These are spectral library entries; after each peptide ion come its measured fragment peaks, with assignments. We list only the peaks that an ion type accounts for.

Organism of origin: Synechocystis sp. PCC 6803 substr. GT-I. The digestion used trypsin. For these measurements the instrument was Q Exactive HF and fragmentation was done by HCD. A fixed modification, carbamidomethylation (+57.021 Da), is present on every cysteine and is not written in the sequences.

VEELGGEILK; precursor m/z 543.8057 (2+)
84.045 : 2 <imm. E-H2O>
84.081 : 3 <imm. K-NH3>
86.097 : 34 <imm. L/I>
102.055 : 15 <imm. E>
129.103 : 8 <y1-H2O>
130.087 : 4 <y1-NH3>
147.113 : 15 <y1>
201.124 : 100 <a2>
215.139 : 9 <int EL-CO>
229.118 : 94 <b2>
241.082 : 2 <int EE-H2O>
243.134 : 4 <int EL>
244.093 : 13 <int GGE>
259.093 : 10 <int EE>
260.197 : 14 <y2>
357.177 : 14 <int ELGG>
358.161 : 32 <b3>
365.230 : 3 <y7++>
372.178 : 2 <int EEL>
373.282 : 11 <y3>
502.324 : 2 <y4>
559.345 : 12 <y5>
616.366 : 64 <y6>
729.451 : 41 <y7>
840.480 : 11 <y8-H2O>
858.493 : 68 <y8>
969.526 : 4 <y9-H2O>
987.532 : 20 <y9>
Confidence: high, 99%

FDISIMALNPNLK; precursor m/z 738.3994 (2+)
104.053 : 3 <imm. M>
120.081 : 31 <imm. F>
129.102 : 2 <y1-H2O>
130.086 : 4 <y1-NH3>
147.113 : 7 <y1>
173.129 : 9 <int IS-CO>
183.113 : 4 <int IS-H2O>
201.124 : 22 <int IS>
203.085 : 2 <int MA>
212.103 : 12 <int NP>
217.137 : 2 <int IM-CO>
229.118 : 3 <int DI>
235.108 : 17 <a2>
245.132 : 2 <int IM>
260.197 : 6 <y2>
263.103 : 62 <b2>
296.197 : 9 <int ISI-H2O>
298.139 : 8 <int DIS-H2O>
299.172 : 2 <int ALN>
314.153 : 3 <int SIM-H2O>
314.207 : 2 <int ISI>
316.150 : 6 <int DIS>
316.169 : 4 <int IMA>
325.187 : 10 <int LNP>
326.146 : 2 <int NPN>
332.164 : 5 <int SIM>
348.192 : 5 <a3>
357.214 : 3 <y3-NH3>
374.240 : 4 <y3>
376.187 : 16 <b3>
403.201 : 6 <int SIMA>
429.235 : 2 <int DISI>
430.212 : 4 <int MALN>
435.224 : 2 <a4>
439.229 : 5 <int LNPN>
445.208 : 57 <b4-H2O>
453.282 : 3 <y4-H2O>
454.265 : 12 <y4-NH3>
463.219 : 21 <b4>
471.293 : 93 <y4>
548.308 : 5 <a5>
558.292 : 8 <b5-H2O>
568.309 : 9 <y5-NH3>
576.303 : 3 <b5>
585.336 : 33 <y5>
681.394 : 2 <y6-NH3>
698.420 : 31 <y6>
760.371 : 2 <b7-H2O>
769.457 : 54 <y7>
778.381 : 2 <b7>
883.476 : 3 <y8-NH3>
900.497 : 100 <y8>
1013.580 : 25 <y9>
1082.606 : 2 <y10-H2O>
1083.592 : 2 <y10-NH3>
1100.614 : 47 <y10>
1213.699 : 5 <y11>
1328.729 : 3 <y12>
Confidence: high, 99%